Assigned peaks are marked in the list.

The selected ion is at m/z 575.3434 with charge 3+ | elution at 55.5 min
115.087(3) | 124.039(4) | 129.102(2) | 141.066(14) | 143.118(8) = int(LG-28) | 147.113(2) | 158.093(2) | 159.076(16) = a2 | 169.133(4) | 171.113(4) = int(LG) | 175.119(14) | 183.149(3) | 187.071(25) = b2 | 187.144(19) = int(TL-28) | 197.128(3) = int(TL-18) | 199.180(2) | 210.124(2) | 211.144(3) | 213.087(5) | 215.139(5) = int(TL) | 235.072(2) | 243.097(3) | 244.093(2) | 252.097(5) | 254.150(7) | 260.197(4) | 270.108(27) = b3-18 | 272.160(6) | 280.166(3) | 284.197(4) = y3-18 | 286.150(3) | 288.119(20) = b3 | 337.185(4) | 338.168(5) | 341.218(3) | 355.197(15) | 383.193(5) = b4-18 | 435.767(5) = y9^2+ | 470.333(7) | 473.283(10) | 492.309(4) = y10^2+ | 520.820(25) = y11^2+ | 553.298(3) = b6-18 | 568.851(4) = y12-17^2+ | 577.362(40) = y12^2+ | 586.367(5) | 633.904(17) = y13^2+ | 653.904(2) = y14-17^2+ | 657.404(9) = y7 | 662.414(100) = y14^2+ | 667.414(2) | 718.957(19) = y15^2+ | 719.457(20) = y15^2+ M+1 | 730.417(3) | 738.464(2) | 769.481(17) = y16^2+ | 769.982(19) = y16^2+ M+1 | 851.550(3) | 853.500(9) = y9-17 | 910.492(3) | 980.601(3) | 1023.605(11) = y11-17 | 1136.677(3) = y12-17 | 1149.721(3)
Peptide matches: {"GETLGIIGLGRVGQAVAL": 0.98}
PTMs: none | Theoretical neutral mass: 1722.9992 Da | Precursor error: +5.3 ppm | Matched intensity: 73% | Protein: C-terminal-binding protein 1 (CTBP1, Q13363) | Position in protein: 174-191 | Species: Homo sapiens | Order taken from the database: G1-E2, G10-R11, V12-L18

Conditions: The sample originates from Homo sapiens. Acquired with HCD fragmentation.